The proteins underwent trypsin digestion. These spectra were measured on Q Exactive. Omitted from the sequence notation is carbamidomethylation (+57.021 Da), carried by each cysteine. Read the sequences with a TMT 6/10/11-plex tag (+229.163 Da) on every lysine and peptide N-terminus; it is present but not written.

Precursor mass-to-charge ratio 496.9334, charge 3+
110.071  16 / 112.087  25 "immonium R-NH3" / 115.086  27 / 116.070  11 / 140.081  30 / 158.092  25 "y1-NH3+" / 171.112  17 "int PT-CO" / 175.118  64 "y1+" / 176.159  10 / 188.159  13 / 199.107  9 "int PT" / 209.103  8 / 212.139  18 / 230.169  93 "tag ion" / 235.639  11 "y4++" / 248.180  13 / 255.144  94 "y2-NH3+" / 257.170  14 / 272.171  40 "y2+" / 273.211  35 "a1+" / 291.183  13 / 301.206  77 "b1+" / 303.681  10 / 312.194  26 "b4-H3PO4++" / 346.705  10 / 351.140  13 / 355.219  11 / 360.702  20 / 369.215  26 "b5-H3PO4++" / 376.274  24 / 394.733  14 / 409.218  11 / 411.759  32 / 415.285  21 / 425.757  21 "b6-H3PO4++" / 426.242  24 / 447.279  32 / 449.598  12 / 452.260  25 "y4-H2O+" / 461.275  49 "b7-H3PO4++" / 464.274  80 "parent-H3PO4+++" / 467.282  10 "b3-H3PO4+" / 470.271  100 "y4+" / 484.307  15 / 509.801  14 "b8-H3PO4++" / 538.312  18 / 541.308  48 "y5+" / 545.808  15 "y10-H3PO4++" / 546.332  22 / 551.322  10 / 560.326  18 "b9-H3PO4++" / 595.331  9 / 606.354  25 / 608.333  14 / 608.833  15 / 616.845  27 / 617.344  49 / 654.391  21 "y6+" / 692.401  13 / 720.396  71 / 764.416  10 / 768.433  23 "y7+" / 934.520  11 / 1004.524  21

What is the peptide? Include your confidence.
1) APS(ph)RNLAPTPR - 99%

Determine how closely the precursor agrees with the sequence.
By calculation the m/z is 496.9344, which means an error of -1.9 ppm.

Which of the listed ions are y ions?
y1, y2, y4, y5, y6 and y7.